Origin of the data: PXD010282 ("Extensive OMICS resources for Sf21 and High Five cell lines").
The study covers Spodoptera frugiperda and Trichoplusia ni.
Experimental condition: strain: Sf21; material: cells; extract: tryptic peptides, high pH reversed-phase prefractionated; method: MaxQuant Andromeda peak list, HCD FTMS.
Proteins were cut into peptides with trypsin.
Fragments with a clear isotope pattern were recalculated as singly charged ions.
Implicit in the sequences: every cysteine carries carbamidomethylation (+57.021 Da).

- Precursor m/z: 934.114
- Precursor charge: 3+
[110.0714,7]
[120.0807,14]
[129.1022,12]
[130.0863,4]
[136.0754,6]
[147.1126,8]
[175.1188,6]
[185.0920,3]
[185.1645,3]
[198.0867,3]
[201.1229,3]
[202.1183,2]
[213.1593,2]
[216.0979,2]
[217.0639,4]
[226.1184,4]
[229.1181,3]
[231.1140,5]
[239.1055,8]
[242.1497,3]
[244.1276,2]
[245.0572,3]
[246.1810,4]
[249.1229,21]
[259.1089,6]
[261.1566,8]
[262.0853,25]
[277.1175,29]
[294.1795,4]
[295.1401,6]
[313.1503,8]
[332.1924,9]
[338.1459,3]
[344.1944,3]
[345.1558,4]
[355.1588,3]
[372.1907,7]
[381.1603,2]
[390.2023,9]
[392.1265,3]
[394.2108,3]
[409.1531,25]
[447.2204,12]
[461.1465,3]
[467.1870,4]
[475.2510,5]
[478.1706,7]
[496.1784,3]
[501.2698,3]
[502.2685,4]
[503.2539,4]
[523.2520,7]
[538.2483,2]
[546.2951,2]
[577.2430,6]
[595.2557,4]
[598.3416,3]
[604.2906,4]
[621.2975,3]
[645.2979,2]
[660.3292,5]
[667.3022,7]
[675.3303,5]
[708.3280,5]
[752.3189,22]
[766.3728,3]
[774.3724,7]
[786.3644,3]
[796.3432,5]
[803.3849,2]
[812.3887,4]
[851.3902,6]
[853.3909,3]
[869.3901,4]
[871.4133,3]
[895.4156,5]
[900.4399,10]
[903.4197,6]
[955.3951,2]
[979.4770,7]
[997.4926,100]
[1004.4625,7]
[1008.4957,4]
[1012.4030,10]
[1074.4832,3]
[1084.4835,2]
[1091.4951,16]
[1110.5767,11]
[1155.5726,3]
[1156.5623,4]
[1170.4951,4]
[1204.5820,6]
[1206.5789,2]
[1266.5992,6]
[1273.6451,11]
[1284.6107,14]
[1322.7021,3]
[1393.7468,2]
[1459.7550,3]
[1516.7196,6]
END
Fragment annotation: 110.0714 (H immonium), 120.0807 (F immonium), 129.1022 (y1-H2O), 130.0863 (y1-NH3), 147.1126 (y1), 244.1276 (y2-NH3), 249.1229 (a2), 259.1089 (b2-H2O), 261.1566 (y2), 277.1175 (b2), 295.1401 (internal PSQ-H2O), 313.1503 (internal PSQ), 332.1924 (y3), 338.1459 (internal EHA), 372.1907 (b3-H2O), 390.2023 (b3), 447.2204 (y4), 467.1870 (internal EHAE), 546.2951 (y5), 660.3292 (y6), 774.3724 (y7), 903.4197 (y8), 1004.4625 (y9), 1074.4832 (y10-NH3), 1091.4951 (y10), 1155.5726 (b10), 1204.5820 (y11), 1266.5992 (b11-H2O), 1284.6107 (b11), 1516.7196 (y14)
Candidates, best first:
  EFIVETVEHAEPSQLSTENNVDANK (0.99)
Modifications: none; Theoretical neutral mass: 2799.3199 Da; Protein: Protein KRI1 homolog (LOC118266411, A0A9R0D080); Position in protein: 646-670; Precursor neutral mass: 2799.320 Da; Order taken from the database: E1-F2, V4-A10, P12-Q14